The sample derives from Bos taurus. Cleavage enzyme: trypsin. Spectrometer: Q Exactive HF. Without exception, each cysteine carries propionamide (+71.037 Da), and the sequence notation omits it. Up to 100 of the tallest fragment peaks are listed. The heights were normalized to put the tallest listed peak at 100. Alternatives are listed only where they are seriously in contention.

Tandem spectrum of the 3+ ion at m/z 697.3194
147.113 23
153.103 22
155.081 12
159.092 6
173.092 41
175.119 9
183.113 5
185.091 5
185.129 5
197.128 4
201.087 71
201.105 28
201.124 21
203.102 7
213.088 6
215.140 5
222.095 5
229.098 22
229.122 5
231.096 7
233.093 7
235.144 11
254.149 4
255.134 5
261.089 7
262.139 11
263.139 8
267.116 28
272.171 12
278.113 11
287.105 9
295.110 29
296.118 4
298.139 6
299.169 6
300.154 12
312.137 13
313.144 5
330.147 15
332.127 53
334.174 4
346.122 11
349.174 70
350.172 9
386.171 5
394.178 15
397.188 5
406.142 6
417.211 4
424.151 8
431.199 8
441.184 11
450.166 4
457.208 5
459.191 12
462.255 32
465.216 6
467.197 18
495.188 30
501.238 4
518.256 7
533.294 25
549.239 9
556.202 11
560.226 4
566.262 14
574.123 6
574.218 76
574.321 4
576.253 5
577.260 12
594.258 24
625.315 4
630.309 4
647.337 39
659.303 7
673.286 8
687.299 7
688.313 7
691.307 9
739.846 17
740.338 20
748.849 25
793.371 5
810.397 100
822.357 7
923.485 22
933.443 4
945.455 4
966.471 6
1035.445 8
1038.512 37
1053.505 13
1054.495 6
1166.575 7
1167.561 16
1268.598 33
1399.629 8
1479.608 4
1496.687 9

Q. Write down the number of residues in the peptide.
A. Its length is 18 residues.

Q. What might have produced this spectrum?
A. AEMYVPMTEDIYNAISDK, 0.99

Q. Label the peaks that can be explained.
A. y1 at 147.113, a2 at 173.092, int. IS-H2O at 183.113, int. AI at 185.129, int. VP at 197.128, b2 at 201.087, int. IS at 201.124, int. TE-CO at 203.102, int. TE-H2O at 213.088, int. TE at 231.096, int. MT at 233.093, int. YV-CO at 235.144, int. EM at 261.089, y2 at 262.139, int. YV at 263.139, int. MY-CO at 267.116, int. YN at 278.113, int. MY at 295.110, int. NAI at 299.169, int. PMT-H2O at 312.137, int. PMT at 330.147, b3 at 332.127, int. TED at 346.122, y3 at 349.174, int. MYV at 394.178, y7-NH3^2+ at 397.188, int. EMY-H2O at 406.142, int. EMY at 424.151, int. PMTE at 459.191, y4 at 462.255, a4 at 467.197, b4 at 495.188, y5 at 533.294, a5 at 566.262, int. PMTED at 574.218, b5-H2O at 576.253, b5 at 594.258, y6-NH3 at 630.309, y6 at 647.337, int. PMTEDI at 687.299, b6 at 691.307, y13-H2O^2+ at 739.846, y13-NH3^2+ at 740.338, y13^2+ at 748.849, y7-NH3 at 793.371, y7 at 810.397, b7 at 822.357, y8 at 923.485, y9 at 1038.512, y10 at 1167.561, y11 at 1268.598, y12 at 1399.629, y13 at 1496.687

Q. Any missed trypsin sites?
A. No missed sites.

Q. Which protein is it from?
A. long-chain-fatty-acid--CoA ligase (SLC27A2, F1MQP2), residues 546 to 563.